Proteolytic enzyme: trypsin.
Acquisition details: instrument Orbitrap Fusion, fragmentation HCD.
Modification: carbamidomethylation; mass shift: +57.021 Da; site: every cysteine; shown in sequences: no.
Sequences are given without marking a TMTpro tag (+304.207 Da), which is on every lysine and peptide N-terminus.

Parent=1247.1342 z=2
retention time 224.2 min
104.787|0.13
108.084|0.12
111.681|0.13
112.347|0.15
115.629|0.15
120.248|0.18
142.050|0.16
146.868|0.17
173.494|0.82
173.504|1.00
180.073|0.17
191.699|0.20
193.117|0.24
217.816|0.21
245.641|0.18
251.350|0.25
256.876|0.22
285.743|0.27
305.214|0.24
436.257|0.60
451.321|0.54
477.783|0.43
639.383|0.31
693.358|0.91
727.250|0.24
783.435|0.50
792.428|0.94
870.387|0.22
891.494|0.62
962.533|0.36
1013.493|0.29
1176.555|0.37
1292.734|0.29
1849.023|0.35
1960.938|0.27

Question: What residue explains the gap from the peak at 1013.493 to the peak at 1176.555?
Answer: Observed difference: 163.062. Matching residue: tyrosine (Y). Residue mass: 163.063.

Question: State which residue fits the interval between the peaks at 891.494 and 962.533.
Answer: The spacing of 71.039 matches alanine (A), whose residue mass is 71.037.

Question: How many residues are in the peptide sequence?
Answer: It contains 17 residues.

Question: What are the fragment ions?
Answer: 451.321 (y1), 639.383 (y3), 783.435 (y5), 1013.493 (y7), 1176.555 (y8), 436.257 (b1), 693.358 (b3), 792.428 (b4), 891.494 (b5), 962.533 (b6), 305.214 (intact tag)

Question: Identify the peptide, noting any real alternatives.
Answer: MQEVVANLQYDDGSGMK (prob. 0.99)

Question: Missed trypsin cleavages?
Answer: There are none.

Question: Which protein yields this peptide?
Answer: DNA damage-binding protein 1 (Ddb1, Q3U1J4), residues 1105 to 1121.